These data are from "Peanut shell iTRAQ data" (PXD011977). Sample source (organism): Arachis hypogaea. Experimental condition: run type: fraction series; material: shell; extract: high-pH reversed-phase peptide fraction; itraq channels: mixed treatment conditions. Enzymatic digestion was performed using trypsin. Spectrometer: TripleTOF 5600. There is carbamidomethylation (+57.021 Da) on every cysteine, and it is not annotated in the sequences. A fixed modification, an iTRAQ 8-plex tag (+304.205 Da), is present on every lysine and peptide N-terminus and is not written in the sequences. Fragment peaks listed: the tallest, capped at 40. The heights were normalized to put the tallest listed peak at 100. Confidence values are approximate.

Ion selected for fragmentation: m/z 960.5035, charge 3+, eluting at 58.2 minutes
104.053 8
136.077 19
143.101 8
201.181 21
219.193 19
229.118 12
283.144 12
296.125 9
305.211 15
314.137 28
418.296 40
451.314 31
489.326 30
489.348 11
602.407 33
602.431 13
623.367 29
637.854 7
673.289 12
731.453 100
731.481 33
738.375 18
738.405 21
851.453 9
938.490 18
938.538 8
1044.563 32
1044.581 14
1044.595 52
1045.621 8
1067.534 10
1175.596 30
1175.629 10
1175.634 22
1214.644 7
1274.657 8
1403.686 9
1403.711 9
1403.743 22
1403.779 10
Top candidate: IALEPTDMVEVYFESLDGDK
Estimated confidence: 99%
Formula: C115[13C]14H203N27[15N]2O42S
Mass error: +4.0 ppm
Share of listed intensity explained: 61%
Bond coverage: 12 of 19
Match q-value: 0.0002
Observed mass: 2878.489 Da
Peak identities: imm. M 104.053 | imm. Y 136.077 | int VE 229.118 | int PTD-18 296.125 | tag ion 305.211 | int PTD 314.137 | b1 418.296 | y1 451.314 | b2 489.326 | b3 602.407 | y3 623.367 | int PTDMVE 673.289 | b4 731.453 | y4 738.405 | b7 1044.595 | y7 1067.534 | b8 1175.629 | y8 1214.644 | b10 1403.743